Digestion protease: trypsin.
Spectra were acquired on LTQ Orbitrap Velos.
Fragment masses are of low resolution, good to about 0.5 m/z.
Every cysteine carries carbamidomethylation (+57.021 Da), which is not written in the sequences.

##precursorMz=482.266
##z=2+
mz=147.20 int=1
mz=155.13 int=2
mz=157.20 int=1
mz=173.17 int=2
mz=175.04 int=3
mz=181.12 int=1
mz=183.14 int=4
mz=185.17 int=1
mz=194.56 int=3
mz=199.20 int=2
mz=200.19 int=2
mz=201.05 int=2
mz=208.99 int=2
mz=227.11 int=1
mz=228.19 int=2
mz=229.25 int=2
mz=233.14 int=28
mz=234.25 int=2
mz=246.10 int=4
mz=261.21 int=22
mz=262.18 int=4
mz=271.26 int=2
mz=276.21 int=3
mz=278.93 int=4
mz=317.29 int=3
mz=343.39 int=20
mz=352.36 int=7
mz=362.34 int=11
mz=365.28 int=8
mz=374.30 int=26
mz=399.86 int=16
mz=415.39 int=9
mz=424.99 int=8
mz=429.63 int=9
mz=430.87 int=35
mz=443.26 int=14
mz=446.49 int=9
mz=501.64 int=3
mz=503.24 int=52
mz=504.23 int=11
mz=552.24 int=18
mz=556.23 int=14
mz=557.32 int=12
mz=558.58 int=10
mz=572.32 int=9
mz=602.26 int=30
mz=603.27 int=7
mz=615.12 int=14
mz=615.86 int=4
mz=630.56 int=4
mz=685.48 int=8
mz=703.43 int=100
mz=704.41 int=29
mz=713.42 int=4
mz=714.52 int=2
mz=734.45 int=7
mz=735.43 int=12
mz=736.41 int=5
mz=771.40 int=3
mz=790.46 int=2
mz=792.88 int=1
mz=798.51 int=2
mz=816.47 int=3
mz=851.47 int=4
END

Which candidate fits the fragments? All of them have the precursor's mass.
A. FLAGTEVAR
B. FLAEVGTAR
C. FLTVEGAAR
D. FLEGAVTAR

C; FLTVEGAAR. Matched b and y ions: 6 for A, 7 for B, 11 for C and 7 for D.

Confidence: 0.99
Assignments: 175.04: y1 +R; 246.10: y2 +A; 317.29: y3 +A; 374.30: y4 +G; 503.24: y5 +E; 602.26: y6 +V; 703.43: y7 +T; 352.36: y7(2+); 816.47: y8 +L; 261.21: b2 +FL; 362.34: b3 +T; 229.25: y2-17; 685.48: y7-18; 343.39: y7-18(2+); 798.51: y8-18; 443.26: b4-18; 572.32: b5-18; 771.40: b8-18; 233.14: a2; 504.23: y5 13C; 603.27: y6 13C; 704.41: y7 13C